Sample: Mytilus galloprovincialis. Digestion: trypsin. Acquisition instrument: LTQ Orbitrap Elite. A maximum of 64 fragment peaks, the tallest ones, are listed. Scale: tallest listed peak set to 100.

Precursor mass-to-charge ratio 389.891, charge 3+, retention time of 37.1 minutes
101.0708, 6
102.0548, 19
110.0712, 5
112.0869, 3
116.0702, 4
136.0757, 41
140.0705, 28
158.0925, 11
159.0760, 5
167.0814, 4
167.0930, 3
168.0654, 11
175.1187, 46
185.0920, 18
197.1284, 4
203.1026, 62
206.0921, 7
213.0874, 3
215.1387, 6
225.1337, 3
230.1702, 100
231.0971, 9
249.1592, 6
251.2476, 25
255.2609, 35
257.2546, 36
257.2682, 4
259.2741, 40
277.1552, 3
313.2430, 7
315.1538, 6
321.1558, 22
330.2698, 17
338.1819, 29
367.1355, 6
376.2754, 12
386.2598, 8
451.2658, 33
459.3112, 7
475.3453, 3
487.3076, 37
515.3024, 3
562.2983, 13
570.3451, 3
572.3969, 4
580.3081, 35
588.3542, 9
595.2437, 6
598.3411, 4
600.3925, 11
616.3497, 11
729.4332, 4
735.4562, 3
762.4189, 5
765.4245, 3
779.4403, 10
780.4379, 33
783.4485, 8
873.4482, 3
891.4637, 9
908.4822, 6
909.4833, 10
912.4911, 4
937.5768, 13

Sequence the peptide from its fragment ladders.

Precursor neutral mass is 1166.651 Da (m/z 389.891, charge state 3+).

Stepping through the y ions from the C-terminus, beginning from water plus a proton (19.018):
y1 175.1187: +156.1009 = R
y2 338.1819: +163.0632 = Y
y3 451.2658: +113.0839 = L/I
y4 580.3081: +129.0423 = E
Step from the final y ion to the whole peptide (MH+): 587.35 = a stretch of undetermined residues

For the b series, read from the N-terminus and start from a proton (1.007):
b2 231.0971: +230.0898 = a mass that would fit E + T, or M + V
b3 588.3542: +357.2571 = K(+229.16)

Result: <230.0898>K[TMT6plex]ELYR, incomplete where a mass is shown. Any L could be I.

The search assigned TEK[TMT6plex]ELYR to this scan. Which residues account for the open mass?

230.0898: TE, 230.090 by calculation
Whole peptide: calculated 1166.650 Da, measured 1166.651.

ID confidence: 99%
Annotated peaks: [(102.0548, "Imm-E"), (112.0869, "Imm-R-NH3"), (136.0757, "Imm-Y"), (158.0925, "y1-NH3"), (175.1187, "y1"), (203.1026, "a2"), (213.0874, "b2-H2O"), (230.1702, "tag ion"), (231.0971, "b2"), (321.1558, "y2-NH3"), (338.1819, "y2"), (451.2658, "y3"), (562.2983, "y4-H2O"), (570.3451, "b3-H2O"), (580.3081, "y4"), (588.3542, "b3"), (598.3411, "EK[TMT6plex]E-H2O internal"), (600.3925, "K[TMT6plex]EL internal"), (616.3497, "EK[TMT6plex]E internal"), (729.4332, "EK[TMT6plex]EL internal")]